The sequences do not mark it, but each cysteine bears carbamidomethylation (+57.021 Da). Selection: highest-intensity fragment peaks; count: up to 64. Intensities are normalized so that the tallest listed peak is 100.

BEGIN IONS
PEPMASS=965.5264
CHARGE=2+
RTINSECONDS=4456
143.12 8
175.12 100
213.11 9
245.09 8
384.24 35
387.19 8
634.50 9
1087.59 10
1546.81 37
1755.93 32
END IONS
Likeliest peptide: GIGRPSTFASIPETILDR 60%
Fragment ions:
| m/z | ion |
|---|---|
| 143.12 | a2 |
| 175.12 | y1 |
| 384.24 | b4 |
| 1087.59 | b11 |
| 1546.81 | y14 |
| 1755.93 | b17 |

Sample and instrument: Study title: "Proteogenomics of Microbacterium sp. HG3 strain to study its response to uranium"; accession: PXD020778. Taxonomy: Microbacterium sp. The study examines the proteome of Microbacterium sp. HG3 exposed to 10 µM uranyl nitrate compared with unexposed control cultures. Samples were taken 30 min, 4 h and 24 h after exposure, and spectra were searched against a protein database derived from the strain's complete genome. Experimental condition: strain: HG3. Protease used: trypsin. The mass spectrometer used for acquisition was Q Exactive HF.